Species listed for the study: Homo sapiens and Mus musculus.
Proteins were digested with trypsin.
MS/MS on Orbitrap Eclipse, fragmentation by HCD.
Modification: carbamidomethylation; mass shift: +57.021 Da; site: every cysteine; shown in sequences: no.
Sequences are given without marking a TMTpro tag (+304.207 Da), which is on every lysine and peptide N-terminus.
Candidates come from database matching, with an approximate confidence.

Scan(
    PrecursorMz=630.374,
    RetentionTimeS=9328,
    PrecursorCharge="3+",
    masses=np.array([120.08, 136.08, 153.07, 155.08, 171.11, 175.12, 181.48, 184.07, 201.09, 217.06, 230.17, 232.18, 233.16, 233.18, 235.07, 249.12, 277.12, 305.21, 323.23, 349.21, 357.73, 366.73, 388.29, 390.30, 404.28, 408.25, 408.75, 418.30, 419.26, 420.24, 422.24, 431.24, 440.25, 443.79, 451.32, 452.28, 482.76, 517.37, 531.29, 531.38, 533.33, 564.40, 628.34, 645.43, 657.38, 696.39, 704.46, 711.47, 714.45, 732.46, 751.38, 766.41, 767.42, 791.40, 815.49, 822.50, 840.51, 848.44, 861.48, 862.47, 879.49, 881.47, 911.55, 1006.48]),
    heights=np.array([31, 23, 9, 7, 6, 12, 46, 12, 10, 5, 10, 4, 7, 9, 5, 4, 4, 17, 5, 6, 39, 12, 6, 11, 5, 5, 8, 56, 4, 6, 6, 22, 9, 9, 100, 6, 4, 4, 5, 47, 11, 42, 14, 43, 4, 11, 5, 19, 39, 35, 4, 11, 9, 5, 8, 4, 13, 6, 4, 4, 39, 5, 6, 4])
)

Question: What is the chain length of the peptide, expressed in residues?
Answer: 11 residues.

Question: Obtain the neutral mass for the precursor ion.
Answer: From (m/z − 1.00728) × 3 we get 1888.100 Da.

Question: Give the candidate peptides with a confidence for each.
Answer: LINSM[+15.9949]VAEFLK
Confidence: 0.99

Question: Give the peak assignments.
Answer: {"120.08": "imm. F", "171.11": "internal VA", "201.09": "internal AE", "217.06": "internal SM[+15.9949]-H2O", "235.07": "internal SM[+15.9949]", "249.12": "internal EF-CO", "277.12": "internal EF", "305.21": "cleaved tag", "390.30": "a_1", "418.30": "b_1", "451.32": "y_1", "531.38": "b_2", "564.40": "y_2", "645.43": "b_3", "704.46": "a_4", "711.47": "y_3", "714.45": "b_4-H2O", "732.46": "b_4", "815.49": "b_5-CH4SO", "822.50": "y_4-H2O", "840.51": "y_4", "861.48": "b_5-H2O", "862.47": "b_5-NH3", "879.49": "b_5", "911.55": "y_5"}

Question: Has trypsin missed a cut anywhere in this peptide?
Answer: No missed sites.

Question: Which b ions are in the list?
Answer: b1, b2, b3, b4 and b5.

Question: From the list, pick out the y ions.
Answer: y1, y2, y3, y4 and y5.